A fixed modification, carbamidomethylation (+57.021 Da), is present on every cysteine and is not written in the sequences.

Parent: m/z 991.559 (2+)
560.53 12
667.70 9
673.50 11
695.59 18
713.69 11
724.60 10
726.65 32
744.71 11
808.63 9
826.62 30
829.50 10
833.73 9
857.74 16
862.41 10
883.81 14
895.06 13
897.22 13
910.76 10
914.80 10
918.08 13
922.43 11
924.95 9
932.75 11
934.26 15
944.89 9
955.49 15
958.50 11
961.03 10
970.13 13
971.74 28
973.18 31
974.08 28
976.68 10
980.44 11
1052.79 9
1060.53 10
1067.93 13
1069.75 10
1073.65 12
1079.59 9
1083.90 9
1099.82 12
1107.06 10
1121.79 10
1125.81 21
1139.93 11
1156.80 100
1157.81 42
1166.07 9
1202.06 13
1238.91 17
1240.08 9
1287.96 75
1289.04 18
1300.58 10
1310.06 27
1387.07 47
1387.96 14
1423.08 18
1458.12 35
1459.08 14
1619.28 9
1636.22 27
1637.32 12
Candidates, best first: {"LGLAGLAVMGQNLALNVAEK": 0.70, "IGLAGLAVMGQNLALNIGEK": 0.25}
More than one sequence is compatible with the scan.
Interpreted peaks (top candidate): {"y5+": 560.53, "y6+": 673.50, "y7+": 744.71, "y8+": 857.74, "y9+": 971.74, "y10+": 1099.82, "y11+": 1156.80, "y12+": 1287.96, "y13+": 1387.07, "y14+": 1458.12, "b8+": 695.59, "b9+": 826.62, "b10+": 883.81, "b12+": 1125.81, "b13+": 1238.91, "b14+": 1310.06, "b15+": 1423.08, "b17+": 1636.22, "y7-H2O+": 726.65, "b9-H2O+": 808.63, "a8+": 667.70, "y11+ isotope": 1157.81, "b13+ isotope": 1240.08, "y12+ isotope": 1289.04, "y13+ isotope": 1387.96, "y14+ isotope": 1459.08, "b17+ isotope": 1637.32}

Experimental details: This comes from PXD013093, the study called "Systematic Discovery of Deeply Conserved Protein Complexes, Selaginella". Sample source (organism): Selaginella moellendorffii. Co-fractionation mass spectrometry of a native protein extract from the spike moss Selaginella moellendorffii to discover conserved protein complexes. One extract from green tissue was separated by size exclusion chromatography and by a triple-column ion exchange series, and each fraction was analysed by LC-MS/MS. Conditions of this sample: run type: fraction series; material: green tissue; extract: native protein extract, size exclusion chromatography; fraction: SEC fraction 33. For digestion, trypsin was used. Source instrument: Orbitrap Fusion Lumos. Fragment tolerance: 0.5 m/z.